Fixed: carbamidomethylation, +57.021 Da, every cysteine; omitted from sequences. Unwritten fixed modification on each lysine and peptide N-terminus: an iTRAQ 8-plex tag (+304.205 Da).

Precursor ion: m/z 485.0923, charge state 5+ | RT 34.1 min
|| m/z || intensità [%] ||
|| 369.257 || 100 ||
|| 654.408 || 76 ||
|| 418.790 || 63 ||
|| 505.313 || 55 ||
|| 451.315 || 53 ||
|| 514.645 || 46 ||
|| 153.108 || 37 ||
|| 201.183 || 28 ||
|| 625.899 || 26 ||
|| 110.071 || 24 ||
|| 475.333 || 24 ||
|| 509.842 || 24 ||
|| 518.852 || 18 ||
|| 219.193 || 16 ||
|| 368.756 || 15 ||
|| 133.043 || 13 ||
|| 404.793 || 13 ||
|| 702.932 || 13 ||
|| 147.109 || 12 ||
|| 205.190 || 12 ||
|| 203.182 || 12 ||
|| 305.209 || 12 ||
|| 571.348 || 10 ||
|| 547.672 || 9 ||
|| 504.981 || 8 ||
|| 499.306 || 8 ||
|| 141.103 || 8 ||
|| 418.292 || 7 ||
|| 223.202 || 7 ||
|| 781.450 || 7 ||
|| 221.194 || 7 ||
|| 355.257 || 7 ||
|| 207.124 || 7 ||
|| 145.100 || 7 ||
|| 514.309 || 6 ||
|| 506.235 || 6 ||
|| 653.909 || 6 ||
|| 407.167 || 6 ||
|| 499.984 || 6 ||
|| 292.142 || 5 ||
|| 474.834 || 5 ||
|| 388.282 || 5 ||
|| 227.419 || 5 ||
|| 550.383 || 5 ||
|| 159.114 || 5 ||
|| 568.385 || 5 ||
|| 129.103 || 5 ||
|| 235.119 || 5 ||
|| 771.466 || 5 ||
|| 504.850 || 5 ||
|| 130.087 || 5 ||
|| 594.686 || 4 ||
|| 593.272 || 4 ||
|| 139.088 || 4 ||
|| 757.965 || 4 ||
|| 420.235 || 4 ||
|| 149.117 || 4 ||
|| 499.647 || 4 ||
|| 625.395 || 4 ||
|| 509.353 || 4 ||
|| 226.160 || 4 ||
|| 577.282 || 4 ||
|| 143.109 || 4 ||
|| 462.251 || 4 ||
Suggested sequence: KVLSVDGPHVACVK - 99%
Formula: C87[13C]21H185N28[15N]3O28S | Calculated mass: 2420.4342 Da | Precursor error: -3.7 ppm | Bonds covered: 13 of 13 | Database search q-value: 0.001 | Measured neutral mass: 2420.425 Da
Assignments: 451.315: y1, 226.160: y1(2+), 550.383: y2, 781.450: y4, 369.257: b1(2+), 418.790: b2(2+), 475.333: b3(2+), 518.852: b4(2+), 568.385: b5(2+), 625.899: b6(2+), 654.408: b7(2+), 702.932: b8(2+), 771.466: b9(2+), 514.645: b9(3+), 547.672: b10(3+), 571.348: b11(3+), 509.842: b4-H2O(2+), 207.124: int PH-CO, 235.119: int PH, 407.167: int DGPH, 110.071: H immonium, 133.043: C(cam) immonium, 305.209: whole tag

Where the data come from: The sample derives from Capra hircus. Sample conditions: strain: Anhui white goat; material: ovary; itraq mix: prepubertal and pubertal ovaries. Digestion of the proteins employed trypsin. The mass spectrometer used for acquisition was Q Exactive HF.